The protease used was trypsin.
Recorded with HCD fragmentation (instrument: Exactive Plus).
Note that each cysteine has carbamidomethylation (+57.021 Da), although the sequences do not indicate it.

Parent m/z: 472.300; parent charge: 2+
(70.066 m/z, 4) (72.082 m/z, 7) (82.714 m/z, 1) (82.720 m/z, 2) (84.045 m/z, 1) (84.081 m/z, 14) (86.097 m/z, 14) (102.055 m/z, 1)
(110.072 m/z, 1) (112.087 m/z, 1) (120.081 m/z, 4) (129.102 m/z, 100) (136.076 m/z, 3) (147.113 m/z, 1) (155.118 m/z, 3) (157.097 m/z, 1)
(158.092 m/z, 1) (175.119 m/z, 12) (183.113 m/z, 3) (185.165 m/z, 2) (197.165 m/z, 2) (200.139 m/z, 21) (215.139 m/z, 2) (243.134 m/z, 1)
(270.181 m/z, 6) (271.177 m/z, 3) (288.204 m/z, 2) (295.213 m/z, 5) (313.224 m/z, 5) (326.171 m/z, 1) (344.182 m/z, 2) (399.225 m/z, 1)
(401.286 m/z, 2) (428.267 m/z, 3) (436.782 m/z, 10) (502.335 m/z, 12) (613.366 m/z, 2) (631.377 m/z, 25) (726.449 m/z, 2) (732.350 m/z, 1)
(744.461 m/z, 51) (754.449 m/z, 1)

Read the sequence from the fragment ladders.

The uncharged mass of the precursor at m/z 472.300 (2+) is 942.585 Da.

y ions read from the C-terminal end; the starting point is water plus a proton (19.018):
y1 175.119: +156.101 = R
y2 288.204: +113.085 = L/I
y3 401.286: +113.082 = L/I
y4 502.335: +101.049 = T
y5 631.377: +129.042 = E
y6 744.461: +113.084 = L/I
Last y ion to MH+: 199.13 = a gap (could be A + K, in either order)

b ions, from the N-terminus, starting at a proton (1.007):
b2 200.139: +199.132 = a gap (could be A + K, in either order)
b3 313.224: +113.085 = L/I

These steps get as far as (199.132 Da)LETLLR, leaving the gaps open. Each L may be isoleucine.

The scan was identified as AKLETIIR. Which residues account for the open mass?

199.132 Da is AK, whose residues add up to 199.132.
Calculated mass 942.586 Da; observed 942.585 Da.

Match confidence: near certain
Peak labels:
mz,ion
84.045,Imm-E-H2O
84.081,Imm-K-NH3
86.097,Imm-L/I
102.055,Imm-E
112.087,Imm-R-NH3
158.092,y1-NH3
175.119,y1
183.113,b2-NH3
200.139,b2
215.139,int. TI
243.134,int. LE
271.177,y2-NH3
288.204,y2
295.213,b3-H2O
313.224,b3
326.171,int. LET-H2O
344.182,int. LET
401.286,y3
428.267,y7-NH3^2+
436.782,y7^2+
502.335,y4
613.366,y5-H2O
631.377,y5
726.449,y6-H2O
744.461,y6